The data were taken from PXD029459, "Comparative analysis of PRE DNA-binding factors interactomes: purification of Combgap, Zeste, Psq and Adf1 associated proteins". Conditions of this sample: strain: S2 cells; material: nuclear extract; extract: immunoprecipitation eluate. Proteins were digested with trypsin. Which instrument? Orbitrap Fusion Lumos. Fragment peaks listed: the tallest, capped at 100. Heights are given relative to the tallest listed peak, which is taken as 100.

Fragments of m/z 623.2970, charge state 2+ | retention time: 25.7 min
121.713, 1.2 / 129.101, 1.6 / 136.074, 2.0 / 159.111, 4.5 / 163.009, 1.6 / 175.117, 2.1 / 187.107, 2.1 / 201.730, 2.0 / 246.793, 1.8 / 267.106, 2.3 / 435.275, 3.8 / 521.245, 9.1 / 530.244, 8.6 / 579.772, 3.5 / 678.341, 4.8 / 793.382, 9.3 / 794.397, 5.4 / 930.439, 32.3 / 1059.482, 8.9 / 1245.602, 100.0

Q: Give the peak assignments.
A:
- y1, 175.117
- y3, 435.275
- y6, 793.382
- y7, 930.439
- y8, 1059.482
- y8^2+, 530.244
- y9^2+, 579.772
- b2, 187.107
- a2, 159.111
- internal-EH, 267.106

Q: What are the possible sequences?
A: SVEHDQDFLR, near certain, 99%

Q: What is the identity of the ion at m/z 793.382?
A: What appears at m/z 793.382 is y6, namely the last 6 residues (DQDFLR), charge 1+.

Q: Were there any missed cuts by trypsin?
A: Count: 0.

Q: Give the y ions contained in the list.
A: y1, y3, y6, y7, y8 and y9.

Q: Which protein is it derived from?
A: Prefoldin subunit 3 (mgr, Q9VGP6), residues 152 to 161.